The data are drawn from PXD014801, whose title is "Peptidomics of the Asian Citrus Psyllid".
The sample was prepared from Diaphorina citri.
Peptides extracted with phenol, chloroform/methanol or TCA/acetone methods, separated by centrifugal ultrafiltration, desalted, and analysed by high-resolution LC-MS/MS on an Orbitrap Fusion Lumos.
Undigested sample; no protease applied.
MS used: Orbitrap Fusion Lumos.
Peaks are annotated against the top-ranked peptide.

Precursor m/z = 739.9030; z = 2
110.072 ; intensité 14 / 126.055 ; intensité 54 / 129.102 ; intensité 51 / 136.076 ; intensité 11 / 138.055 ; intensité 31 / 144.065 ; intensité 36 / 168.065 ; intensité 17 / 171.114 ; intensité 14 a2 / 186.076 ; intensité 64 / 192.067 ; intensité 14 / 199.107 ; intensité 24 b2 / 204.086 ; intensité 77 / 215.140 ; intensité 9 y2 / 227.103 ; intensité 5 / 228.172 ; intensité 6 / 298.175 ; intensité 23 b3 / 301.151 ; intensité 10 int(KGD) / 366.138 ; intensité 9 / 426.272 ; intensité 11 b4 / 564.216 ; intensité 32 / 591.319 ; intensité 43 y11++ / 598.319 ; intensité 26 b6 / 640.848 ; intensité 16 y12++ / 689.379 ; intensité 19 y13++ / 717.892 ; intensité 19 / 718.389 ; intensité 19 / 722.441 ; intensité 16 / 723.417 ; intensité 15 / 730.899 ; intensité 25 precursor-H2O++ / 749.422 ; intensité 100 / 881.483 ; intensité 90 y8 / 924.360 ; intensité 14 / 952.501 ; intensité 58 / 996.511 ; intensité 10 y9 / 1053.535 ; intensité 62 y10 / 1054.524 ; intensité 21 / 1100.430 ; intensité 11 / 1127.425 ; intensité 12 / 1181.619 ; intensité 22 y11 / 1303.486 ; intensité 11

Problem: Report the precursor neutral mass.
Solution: 1477.791 Da = 2 × (m/z − 1.00728).

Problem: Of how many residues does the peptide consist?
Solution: A total of 14 residues.

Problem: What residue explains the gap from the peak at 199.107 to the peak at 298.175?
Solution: Taking the difference yields 99.068, in agreement with valine (V), residue mass 99.068.

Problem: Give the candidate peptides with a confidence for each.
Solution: TPVKGDPAENVRPV
Conf.: confident, 99%

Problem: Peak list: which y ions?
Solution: y2, y8, y9, y10, y11, y12 and y13.

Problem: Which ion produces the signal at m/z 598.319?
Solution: It is b6 at m/z 598.319: the first 6 residues (TPVKGD), charge 1+.

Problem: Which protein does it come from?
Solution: Dormancy-associated protein 2-like isoform X1 (LOC103515838, A0A1S3DC73), residues 22 to 35.